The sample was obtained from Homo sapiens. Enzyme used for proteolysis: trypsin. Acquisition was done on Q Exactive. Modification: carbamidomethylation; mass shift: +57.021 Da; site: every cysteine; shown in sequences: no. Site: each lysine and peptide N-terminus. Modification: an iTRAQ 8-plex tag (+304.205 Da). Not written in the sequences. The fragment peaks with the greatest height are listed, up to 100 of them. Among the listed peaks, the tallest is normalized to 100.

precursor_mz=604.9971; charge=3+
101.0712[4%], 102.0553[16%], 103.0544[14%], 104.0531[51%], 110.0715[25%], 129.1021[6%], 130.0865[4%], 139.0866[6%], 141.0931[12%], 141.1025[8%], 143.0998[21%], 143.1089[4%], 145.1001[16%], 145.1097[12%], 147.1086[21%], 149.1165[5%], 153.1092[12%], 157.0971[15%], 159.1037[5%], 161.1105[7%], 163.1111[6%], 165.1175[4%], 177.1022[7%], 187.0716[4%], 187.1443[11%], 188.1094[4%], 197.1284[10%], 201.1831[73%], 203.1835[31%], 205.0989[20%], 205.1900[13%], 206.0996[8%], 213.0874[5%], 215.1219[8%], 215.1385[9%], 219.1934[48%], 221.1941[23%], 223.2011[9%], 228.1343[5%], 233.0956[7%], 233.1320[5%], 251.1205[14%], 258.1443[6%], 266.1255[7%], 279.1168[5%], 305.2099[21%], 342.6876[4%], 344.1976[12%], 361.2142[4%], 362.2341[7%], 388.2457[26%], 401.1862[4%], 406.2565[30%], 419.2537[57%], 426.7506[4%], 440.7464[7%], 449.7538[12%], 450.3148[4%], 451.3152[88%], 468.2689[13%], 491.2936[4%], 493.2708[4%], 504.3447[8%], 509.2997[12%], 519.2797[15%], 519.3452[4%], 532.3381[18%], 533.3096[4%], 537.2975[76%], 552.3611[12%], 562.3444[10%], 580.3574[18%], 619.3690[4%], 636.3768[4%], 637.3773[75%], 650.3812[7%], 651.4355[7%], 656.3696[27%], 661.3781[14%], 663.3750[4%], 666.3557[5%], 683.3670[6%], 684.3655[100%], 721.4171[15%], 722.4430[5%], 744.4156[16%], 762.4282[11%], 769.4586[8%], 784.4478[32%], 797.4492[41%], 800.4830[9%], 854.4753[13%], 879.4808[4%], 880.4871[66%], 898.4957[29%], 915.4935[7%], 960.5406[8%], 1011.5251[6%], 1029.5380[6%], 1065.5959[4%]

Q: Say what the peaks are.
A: 451.32: y1 +K | 580.36: y2 +E | 637.38: y3 +G | 784.45: y4 +F | 915.49: y5 +M | 406.26: b1 +T | 537.30: b2 +M | 684.37: b3 +F | 797.45: b4 +L | 898.50: b5 +T | 1029.54: b6 +M | 562.34: y2-H2O | 619.37: y3-H2O | 666.36: b3-H2O | 880.49: b5-H2O | 1011.53: b6-H2O | 509.30: a2 | 656.37: a3 | 769.46: a4 | 187.07: internal GE | 187.14: internal LT-CO | 197.13: internal LT-H2O | 205.10: internal TM-CO | 215.14: internal LT | 233.10: internal TM | 251.12: internal MF-CO | 279.12: internal MF | 102.06: immonium E | 104.05: immonium M | 305.21: whole tag

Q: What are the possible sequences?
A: TMFLTMFGEK
Confidence in the match: confident, 99%

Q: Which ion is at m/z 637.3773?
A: The signal at m/z 637.3773 is annotated y3: the last 3 residues (GEK), charge 1+.

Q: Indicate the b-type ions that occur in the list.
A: b1, b2, b3, b4, b5 and b6.

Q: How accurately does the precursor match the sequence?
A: The calculated m/z equals 604.9998; accordingly, the error equals -4.4 ppm.

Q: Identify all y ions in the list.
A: y1, y2, y3, y4 and y5.